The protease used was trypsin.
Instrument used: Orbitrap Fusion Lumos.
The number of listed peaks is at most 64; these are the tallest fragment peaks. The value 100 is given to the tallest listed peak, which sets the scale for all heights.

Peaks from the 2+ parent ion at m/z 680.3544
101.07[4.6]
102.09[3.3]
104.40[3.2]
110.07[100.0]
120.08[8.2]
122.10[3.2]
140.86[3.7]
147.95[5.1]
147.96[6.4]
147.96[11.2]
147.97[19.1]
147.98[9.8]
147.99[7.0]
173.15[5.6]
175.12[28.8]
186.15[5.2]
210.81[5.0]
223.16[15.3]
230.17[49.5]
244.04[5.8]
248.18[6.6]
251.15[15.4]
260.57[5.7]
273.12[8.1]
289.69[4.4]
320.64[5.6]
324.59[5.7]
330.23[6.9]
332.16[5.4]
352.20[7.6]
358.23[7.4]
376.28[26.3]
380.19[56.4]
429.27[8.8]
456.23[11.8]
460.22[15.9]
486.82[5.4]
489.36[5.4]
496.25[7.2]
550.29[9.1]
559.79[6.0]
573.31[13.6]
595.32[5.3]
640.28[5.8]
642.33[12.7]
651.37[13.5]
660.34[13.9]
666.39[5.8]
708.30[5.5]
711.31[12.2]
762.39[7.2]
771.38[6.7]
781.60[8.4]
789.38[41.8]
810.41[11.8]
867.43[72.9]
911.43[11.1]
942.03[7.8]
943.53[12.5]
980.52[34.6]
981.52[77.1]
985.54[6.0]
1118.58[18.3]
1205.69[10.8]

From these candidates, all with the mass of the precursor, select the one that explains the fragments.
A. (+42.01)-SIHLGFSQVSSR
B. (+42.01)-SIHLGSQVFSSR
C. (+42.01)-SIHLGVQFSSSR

B
Series b and y, matched ions: 6 for A, 8 for B and 6 for C.

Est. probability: 0.99
Fragment ions: 175.12 -> y1, 496.25 -> y4, 595.32 -> y5, 810.41 -> y7, 867.43 -> y8, 980.52 -> y9, 380.19 -> b3, 550.29 -> b5, 332.16 -> y3-NH3, 352.20 -> a3, 273.12 -> internal GSQ, 101.07 -> imm Q, 110.07 -> imm H, 120.08 -> imm F